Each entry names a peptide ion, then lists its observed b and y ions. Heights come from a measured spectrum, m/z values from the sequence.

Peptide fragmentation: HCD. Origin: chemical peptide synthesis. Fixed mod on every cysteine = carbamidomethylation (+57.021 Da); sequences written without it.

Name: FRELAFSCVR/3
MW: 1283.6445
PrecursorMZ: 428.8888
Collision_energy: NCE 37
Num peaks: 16
175.119 290 y1
217.113 37 b3 2+
217.613 17 y3 2+
261.129 16 y4 2+
274.187 185 y2
304.177 159 b2
334.663 5 y5 2+
433.219 446 b3
434.218 401 y3
491.245 9 y8 2+
521.250 999 y4
546.303 404 b4
617.341 496 b5
668.318 336 y5
739.356 43 y6
764.409 38 b6

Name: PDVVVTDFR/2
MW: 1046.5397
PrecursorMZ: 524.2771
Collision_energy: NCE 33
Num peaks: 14
175.119 112 y1
213.087 999 b2
312.155 808 b3
322.187 872 y2
411.224 276 b4
437.214 65 y3
510.292 48 b5
538.262 267 y4
611.340 14 b6
637.330 612 y5
726.367 34 b7
736.399 536 y6
835.467 372 y7
950.494 345 y8

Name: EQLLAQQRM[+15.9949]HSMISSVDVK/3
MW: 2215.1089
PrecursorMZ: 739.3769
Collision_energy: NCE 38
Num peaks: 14
147.113 879 y1
246.181 999 y2
258.108 928 b2
361.208 264 y3
371.193 345 b3
484.270 104 b8 2+
547.309 97 y5
634.341 225 y6
669.833 112 b11 2+
747.425 107 y7
835.411 153 b14 2+
866.927 54 y15 2+
878.465 59 y8
965.497 59 y9

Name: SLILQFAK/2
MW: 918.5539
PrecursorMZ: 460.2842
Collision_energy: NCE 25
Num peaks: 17
147.113 41 y1
201.123 725 b2
218.150 40 y2
247.142 1 y4 2+
303.684 4 y5 2+
314.207 163 b3
360.226 183 y6 2+
365.218 122 y3
416.768 22 y7 2+
427.292 14 b4
493.277 214 y4
555.350 2 b5
606.361 666 y5
702.419 12 b6
719.445 999 y6
773.456 4 b7
832.529 11 y7

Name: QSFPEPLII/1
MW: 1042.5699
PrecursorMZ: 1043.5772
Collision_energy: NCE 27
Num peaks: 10
216.098 46 b2
245.186 135 y2
363.166 242 b3
455.323 999 y4
460.219 50 b4
589.262 229 b5
681.418 906 y6
799.398 128 b7
828.487 305 y7
912.483 207 b8

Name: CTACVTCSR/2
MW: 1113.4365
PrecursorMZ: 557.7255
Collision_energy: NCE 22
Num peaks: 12
262.086 522 b2
262.151 96 y2
333.123 306 b3
422.182 203 y3
427.186 66 y7 2+
493.153 188 b4
523.229 794 y4
592.222 153 b5
622.298 453 y5
693.269 63 b6
782.328 721 y6
853.365 999 y7

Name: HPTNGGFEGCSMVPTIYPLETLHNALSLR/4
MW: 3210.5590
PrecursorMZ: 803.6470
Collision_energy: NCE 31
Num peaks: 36
175.119 77 y1
235.119 176 b2
356.164 48 b7 2+
375.235 54 y3
405.733 41 y7 2+
420.685 223 b8 2+
449.196 228 b9 2+
488.319 39 y4
512.799 33 y9 2+
529.211 46 b10 2+
559.356 49 y5
564.253 133 b6
572.727 33 b11 2+
577.320 87 y10 2+
613.344 191 y16 3+
673.399 199 y6
682.388 780 y12 2+
711.321 182 b7
763.920 459 y13 2+
810.458 214 y7
820.462 151 y14 2+
840.363 163 b8
870.986 125 y15 2+
897.385 140 b9
919.512 940 y16 2+
923.542 103 y8
969.046 49 y17 2+
1024.590 185 y9
1057.416 66 b10
1144.448 262 b11
1153.632 156 y10
1266.716 119 y11
1275.488 198 b12
1363.769 999 y12
1374.557 128 b13
1526.833 191 y13

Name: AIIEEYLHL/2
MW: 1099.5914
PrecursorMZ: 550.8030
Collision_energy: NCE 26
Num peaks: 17
132.102 16 y1
185.128 459 b2
269.161 206 y2
298.213 99 b3
382.245 70 y3
402.200 11 y6 2+
427.255 33 b4
458.742 386 y7 2+
485.256 11 b8 2+
515.284 18 y8 2+
545.308 115 y4
556.298 15 b5
674.351 360 y5
719.361 9 b6
803.393 705 y6
916.477 999 y7
1029.562 10 y8

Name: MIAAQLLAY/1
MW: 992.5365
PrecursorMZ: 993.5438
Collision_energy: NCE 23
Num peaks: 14
182.081 1 y1
245.132 20 b2
253.118 7 y2
316.169 41 b3
366.202 7 y3
387.206 68 b4
479.286 25 y4
515.265 338 b5
607.345 75 y5
628.349 999 b6
678.382 41 y6
741.433 774 b7
749.419 28 y7
812.470 726 b8